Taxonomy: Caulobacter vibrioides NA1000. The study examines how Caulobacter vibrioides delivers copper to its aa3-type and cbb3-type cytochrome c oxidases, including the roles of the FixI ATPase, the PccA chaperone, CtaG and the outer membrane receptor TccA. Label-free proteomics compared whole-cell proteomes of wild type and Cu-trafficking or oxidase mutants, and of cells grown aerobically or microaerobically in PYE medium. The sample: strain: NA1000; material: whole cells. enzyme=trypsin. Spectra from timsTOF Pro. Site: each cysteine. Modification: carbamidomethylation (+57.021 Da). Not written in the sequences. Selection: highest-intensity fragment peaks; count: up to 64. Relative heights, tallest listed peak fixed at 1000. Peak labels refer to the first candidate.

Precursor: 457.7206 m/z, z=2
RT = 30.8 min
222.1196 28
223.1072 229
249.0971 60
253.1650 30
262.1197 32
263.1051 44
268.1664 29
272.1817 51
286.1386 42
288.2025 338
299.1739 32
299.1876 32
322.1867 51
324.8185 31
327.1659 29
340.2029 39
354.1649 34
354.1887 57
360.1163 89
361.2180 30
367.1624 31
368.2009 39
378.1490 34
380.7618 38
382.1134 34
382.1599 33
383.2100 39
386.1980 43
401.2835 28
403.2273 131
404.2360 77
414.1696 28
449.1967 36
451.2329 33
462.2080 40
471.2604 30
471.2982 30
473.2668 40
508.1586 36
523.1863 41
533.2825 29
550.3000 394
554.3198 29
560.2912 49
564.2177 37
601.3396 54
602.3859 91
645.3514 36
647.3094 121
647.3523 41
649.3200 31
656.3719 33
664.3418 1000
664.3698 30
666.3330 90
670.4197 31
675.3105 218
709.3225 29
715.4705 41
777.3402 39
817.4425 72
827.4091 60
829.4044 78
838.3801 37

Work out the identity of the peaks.
664.3418 y5 | 550.3000 y4 | 288.2025 y2 | 223.1072 a2 | 403.2273 y3 | 647.3094 y5-NH3 | 827.4091 y6 | 263.1051 int(FD) | 386.1980 y3-NH3 | 262.1197 int(NF)

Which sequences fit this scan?
SYNFDLR (almost certain)